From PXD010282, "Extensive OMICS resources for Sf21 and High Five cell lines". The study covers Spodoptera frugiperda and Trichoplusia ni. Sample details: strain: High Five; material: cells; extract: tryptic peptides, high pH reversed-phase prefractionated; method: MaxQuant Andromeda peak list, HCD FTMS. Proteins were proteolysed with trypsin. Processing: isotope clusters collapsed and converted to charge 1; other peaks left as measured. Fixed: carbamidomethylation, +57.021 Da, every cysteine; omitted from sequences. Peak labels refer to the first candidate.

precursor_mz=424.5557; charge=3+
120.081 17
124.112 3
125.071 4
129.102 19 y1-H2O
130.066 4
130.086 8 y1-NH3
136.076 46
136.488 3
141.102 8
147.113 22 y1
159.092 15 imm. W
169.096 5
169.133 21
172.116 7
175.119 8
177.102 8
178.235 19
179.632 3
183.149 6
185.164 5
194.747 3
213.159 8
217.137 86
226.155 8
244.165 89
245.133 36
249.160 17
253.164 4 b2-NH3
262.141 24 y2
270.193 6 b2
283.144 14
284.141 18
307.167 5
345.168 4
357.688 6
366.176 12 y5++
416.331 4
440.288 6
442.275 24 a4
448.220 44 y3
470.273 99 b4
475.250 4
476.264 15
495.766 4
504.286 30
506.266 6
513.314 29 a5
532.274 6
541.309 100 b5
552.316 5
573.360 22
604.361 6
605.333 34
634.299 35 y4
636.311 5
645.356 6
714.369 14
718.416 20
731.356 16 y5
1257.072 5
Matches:
1. IRAEAPWWDK [99%]
Molecular formula: C60H86N16O15
Calculated mass: 1270.6459 Da
Matched intensity: 41%
Cleavages seen: 7 of 9
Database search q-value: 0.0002
Protein: DNA repair protein complementing XP-C cells homolog (LOC113508369, A0A7E5X1V4)
Observed mass: 1270.645 Da